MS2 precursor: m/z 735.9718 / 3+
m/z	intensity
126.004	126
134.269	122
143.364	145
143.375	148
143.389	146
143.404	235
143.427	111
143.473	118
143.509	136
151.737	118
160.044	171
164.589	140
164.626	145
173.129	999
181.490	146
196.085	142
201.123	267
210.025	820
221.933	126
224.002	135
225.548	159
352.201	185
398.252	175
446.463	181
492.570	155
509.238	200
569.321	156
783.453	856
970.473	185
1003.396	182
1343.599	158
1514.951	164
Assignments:
mz,ion
970.473,y(7)
1343.599,y(10)
1003.396,y(16)^2
201.123,b(2)
173.129,a(2)
Peptide call: SLDSDESEDEEDDYQQK(+8)R(+10) - uncertain

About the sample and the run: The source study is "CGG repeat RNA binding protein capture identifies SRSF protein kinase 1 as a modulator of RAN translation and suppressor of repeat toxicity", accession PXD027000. Sample: Homo sapiens. Experimental condition: strain: HEK293T; material: cells; extract: FLAG pull-down of PP7-tagged RNA. The peptides result from digestion with trypsin. Fragment spectra were generated by HCD and measured on Orbitrap Fusion.